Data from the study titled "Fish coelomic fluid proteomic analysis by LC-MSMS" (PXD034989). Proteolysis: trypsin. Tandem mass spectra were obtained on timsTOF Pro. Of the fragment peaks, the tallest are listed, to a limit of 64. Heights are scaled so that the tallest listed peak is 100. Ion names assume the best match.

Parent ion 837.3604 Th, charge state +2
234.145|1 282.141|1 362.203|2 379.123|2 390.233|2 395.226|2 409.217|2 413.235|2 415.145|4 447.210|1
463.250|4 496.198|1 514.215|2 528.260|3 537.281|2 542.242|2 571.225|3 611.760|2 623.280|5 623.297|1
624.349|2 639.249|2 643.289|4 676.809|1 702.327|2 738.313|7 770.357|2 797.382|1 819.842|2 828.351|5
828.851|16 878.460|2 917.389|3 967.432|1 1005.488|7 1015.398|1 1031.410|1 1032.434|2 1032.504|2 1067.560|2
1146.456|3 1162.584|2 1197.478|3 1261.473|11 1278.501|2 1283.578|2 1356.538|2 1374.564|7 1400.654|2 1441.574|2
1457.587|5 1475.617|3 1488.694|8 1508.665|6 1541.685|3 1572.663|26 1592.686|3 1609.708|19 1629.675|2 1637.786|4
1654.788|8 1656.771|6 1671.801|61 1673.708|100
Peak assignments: y2+ at 234.15 | b3-H2O+ at 282.14 | y4+ at 362.20 | b4-H2O+ at 395.23 | b4+ at 413.24 | y5+ at 463.25 | b5+ at 528.26 | internal PTIDD at 542.24 | y6+ at 623.28 | b6+ at 643.29 | y13++ at 738.31 | y7+ at 770.36 | parent-H2O++ at 828.35 | parent-NH3++ at 828.85 | y8+ at 917.39 | y9-CH4SO+ at 967.43 | y9+ at 1031.41 | y10+ at 1146.46 | y11-CH4SO+ at 1197.48 | y11+ at 1261.47 | y12-H2O+ at 1356.54 | y12+ at 1374.56 | y13-H2O+ at 1457.59 | y13+ at 1475.62 | y14-CH4SO+ at 1508.67 | y14+ at 1572.66 | parent+ at 1673.71
Top candidate: TPTIDDNM[Oxidation]FC[Carbamidomethyl]TGASK
Assignment confidence: 0.99
Modified residues: oxidation on M8 and carbamidomethylation on C10
Molecular formula: C68H108N18O27S2
Calculated monoisotopic mass: 1672.7073 Da
Error: -0.6 ppm
Explained intensity: 57%
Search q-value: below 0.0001
Neutral mass: 1672.706 Da